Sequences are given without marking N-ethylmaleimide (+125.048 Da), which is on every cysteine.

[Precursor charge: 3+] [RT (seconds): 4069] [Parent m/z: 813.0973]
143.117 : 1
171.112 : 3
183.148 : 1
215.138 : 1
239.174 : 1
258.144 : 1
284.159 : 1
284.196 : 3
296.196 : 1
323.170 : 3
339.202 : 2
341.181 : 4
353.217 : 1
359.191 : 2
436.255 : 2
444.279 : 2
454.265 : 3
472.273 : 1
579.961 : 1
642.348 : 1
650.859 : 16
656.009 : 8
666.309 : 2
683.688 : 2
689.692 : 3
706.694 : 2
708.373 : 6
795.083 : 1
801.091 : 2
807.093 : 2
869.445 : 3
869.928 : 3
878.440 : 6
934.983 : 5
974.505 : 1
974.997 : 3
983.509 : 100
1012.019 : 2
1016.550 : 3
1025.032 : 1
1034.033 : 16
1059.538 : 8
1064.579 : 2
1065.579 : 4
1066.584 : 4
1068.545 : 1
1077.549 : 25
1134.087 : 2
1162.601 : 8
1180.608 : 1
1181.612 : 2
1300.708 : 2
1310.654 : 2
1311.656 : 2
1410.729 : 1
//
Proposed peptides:
- IGLSTPLQPDDQRPSPFIGGVSR (prob. 0.90)
Modified residues: none
Monoisotopic mass: 2436.2761 Da
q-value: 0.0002
Measured neutral mass: 2436.270 Da
Assigned peaks: 983.509 [y18^2] | 1077.549 [y20^2] | 650.859 [y12^2] | 1034.033 [y19^2] | 1162.601 [y22^2] | 878.440 [y16^2] | 708.373 [y13^2] | 934.983 [y17^2] | 869.928 [y16-17^2] | 171.112 [b2] | 284.196 [b3] | 1016.550 [y10] | 974.997 [y18-17^2] | 454.265 [b5-18] | 339.202 [PLQ internal] | 436.255 [PLQP internal] | 807.093 [precursor-18^3] | 1134.087 [y21^2] | 1300.708 [y12] | 359.191 [GLST internal] | 666.309 [PLQPDD internal] | 444.279 [a5] | 258.144 [GLS internal] | 974.505 [y18-18^2] | 1068.545 [y20-18^2] | 353.217 [b4-18] | 642.348 [y12-17^2] | 143.117 [a2] | 472.273 [b5] | 1025.032 [y19-18^2]

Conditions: Species listed for the study: Yarrowia lipolytica and Rhodotorula toruloides. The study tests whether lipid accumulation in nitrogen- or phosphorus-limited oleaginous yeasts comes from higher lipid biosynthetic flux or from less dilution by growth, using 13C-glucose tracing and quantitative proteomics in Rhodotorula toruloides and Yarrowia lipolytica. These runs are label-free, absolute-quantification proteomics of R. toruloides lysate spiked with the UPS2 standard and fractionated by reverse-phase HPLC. Enzyme: trypsin. These are HCD spectra.